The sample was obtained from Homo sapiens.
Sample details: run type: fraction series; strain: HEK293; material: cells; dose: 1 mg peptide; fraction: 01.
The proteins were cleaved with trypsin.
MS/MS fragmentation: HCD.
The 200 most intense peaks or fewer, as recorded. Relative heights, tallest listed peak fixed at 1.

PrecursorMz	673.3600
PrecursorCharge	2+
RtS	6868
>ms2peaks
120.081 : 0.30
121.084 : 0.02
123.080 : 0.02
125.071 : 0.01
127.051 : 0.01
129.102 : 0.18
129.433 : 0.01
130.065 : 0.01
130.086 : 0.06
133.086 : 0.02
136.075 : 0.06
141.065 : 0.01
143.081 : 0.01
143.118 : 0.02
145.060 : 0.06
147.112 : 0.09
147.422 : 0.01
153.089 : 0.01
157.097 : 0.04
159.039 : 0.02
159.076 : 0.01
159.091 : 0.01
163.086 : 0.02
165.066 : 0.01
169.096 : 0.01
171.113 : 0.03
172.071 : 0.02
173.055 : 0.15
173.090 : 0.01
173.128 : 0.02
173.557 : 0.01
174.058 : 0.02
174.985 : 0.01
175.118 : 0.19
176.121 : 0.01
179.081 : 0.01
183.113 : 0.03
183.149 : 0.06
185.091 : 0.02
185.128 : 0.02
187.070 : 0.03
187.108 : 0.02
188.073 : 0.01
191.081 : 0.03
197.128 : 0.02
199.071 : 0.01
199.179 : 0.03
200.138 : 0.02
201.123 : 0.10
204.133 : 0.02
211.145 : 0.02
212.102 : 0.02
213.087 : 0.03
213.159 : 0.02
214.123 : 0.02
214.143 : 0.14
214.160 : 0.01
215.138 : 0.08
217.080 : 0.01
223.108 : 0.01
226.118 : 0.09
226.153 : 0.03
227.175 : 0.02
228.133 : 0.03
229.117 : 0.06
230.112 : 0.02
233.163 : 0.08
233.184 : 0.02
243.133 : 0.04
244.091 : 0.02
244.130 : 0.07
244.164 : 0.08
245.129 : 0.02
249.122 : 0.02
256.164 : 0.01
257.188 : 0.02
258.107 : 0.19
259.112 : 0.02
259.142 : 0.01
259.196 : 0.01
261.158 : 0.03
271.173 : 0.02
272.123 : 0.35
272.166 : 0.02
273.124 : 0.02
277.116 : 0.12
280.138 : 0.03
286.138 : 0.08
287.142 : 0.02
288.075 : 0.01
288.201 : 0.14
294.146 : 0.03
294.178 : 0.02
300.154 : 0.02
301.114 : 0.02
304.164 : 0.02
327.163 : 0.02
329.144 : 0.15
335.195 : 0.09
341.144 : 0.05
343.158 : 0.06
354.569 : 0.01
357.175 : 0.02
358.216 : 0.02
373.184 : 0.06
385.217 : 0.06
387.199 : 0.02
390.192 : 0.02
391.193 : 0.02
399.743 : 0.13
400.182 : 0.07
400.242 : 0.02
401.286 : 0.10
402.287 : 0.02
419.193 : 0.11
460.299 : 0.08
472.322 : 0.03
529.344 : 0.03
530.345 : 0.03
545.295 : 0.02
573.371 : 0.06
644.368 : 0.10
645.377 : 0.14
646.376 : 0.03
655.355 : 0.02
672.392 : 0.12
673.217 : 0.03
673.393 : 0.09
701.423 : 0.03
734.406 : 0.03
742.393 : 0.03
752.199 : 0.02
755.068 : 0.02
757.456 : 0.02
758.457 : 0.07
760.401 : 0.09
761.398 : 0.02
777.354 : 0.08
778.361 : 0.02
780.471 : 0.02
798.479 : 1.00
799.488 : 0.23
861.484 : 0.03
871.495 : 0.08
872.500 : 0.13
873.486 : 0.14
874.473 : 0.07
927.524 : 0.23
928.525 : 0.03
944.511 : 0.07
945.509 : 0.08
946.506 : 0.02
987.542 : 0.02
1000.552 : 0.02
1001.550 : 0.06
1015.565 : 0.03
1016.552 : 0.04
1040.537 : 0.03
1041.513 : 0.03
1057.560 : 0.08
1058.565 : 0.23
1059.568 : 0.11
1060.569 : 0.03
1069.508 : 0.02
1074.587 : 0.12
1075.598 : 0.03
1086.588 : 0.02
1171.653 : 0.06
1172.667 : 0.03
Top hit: (+43.01)-DLFEPQTALLR - 90%
PTMs: carbamylation on the N-terminus | Molecular formula: C60H96N16O19 | Precursor mass error: +1.2 ppm | Matched intensity: 36% | Bonds covered: 10 of 10 | Source protein: Mediator of RNA polymerase II transcription subunit 23 (MED23, Q9ULK4) | Organism: Homo sapiens | Neutral mass: 1344.705 Da | Order taken from the database: none
Annotation: 120.081 -> immonium F; 121.084 -> immonium F 13C; 159.039 -> b1; 175.118 -> y1; 176.121 -> y1 13C; 244.130 -> a2; 271.173 -> y2-NH3; 272.123 -> b2; 273.124 -> b2 13C; 288.201 -> y2; 327.163 -> internal-PQT; 391.193 -> a3; 399.743 -> y7^2; 400.242 -> y7^2 13C; 401.286 -> y3; 402.287 -> y3 13C; 419.193 -> b3; 472.322 -> y4; 573.371 -> y5; 701.423 -> y6; 780.471 -> y7-H2O; 798.479 -> y7; 799.488 -> y7 13C; 927.524 -> y8; 928.525 -> y8 13C; 1057.560 -> y9-NH3; 1074.587 -> y9; 1075.598 -> y9 13C